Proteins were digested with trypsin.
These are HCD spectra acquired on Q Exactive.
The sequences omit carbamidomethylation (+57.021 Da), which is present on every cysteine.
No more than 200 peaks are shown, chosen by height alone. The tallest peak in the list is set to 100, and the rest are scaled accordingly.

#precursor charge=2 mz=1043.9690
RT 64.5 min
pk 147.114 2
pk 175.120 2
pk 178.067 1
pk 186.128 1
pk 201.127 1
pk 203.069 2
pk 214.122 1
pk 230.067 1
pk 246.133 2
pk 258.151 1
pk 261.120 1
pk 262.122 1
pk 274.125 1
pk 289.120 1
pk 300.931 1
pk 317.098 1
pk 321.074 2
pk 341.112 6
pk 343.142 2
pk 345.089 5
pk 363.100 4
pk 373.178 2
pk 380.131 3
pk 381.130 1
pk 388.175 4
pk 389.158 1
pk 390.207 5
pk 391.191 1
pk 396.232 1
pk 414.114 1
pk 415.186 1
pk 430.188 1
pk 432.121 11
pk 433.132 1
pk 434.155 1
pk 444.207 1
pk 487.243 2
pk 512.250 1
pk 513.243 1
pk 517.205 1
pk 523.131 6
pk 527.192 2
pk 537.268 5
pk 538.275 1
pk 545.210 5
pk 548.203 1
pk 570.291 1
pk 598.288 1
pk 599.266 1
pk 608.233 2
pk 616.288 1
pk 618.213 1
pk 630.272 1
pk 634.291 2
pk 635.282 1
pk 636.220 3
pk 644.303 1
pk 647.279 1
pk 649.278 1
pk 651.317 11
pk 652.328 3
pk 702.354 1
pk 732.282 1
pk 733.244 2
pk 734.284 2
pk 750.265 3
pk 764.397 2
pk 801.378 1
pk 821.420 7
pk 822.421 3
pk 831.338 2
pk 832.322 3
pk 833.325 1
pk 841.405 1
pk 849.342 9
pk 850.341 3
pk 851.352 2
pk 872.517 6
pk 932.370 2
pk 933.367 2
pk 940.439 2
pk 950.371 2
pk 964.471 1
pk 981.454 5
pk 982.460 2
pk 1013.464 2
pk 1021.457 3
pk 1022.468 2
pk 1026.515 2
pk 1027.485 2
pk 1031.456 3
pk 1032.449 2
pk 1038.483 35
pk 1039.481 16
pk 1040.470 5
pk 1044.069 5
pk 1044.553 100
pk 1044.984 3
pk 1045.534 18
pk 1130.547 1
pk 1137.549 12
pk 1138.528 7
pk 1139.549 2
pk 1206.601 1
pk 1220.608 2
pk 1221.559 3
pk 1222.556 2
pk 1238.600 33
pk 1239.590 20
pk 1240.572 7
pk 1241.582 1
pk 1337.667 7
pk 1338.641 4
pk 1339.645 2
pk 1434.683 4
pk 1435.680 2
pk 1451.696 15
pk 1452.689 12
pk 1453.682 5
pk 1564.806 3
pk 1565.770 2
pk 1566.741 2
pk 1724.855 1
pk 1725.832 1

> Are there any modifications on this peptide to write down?
No modifications to list.

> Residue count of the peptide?
Residue count: 18.

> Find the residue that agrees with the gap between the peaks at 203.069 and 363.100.
gap=160.031; residue=cysteine (C) with carbamidomethylation; residue mass=160.031

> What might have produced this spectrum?
DSCCINVTVGCGINFNEK
P(correct): 99%
Alternatives: none

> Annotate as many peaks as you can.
{"147.11": "y1", "186.13": "internal NV-CO", "201.13": "internal VT", "203.07": "b2", "214.12": "internal NV", "258.15": "y2-H2O", "262.12": "internal NF", "274.13": "internal CI", "321.07": "internal CC", "345.09": "b3-H2O", "363.10": "b3", "373.18": "y3-NH3", "390.21": "y3", "434.16": "internal CCI", "523.13": "b4", "537.27": "y4", "538.28": "y4 isotope", "548.20": "internal CCIN", "618.21": "b5-H2O", "634.29": "y5-NH3", "636.22": "b5", "651.32": "y5", "733.24": "b6-NH3", "750.27": "b6", "764.40": "y6", "821.42": "y7", "822.42": "y7 isotope", "831.34": "b7-H2O", "849.34": "b7", "850.34": "b7 isotope", "932.37": "b8-H2O", "933.37": "b8-NH3", "950.37": "b8", "981.45": "y8", "982.46": "y8 isotope", "1021.46": "y9-NH3", "1022.47": "y9-NH3 isotope", "1031.46": "b9-H2O", "1038.48": "y9", "1039.48": "y9 isotope", "1137.55": "y10", "1220.61": "y11-H2O", "1221.56": "y11-NH3", "1222.56": "y11-NH3 isotope", "1238.60": "y11", "1337.67": "y12", "1434.68": "y13-NH3", "1435.68": "y13-NH3 isotope", "1451.70": "y13", "1452.69": "y13 isotope", "1453.68": "y13 2nd isotope", "1564.81": "y14", "1724.86": "y15"}

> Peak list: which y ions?
y1, y3, y4, y5, y6, y7, y8, y9, y10, y11, y12, y13, y14 and y15.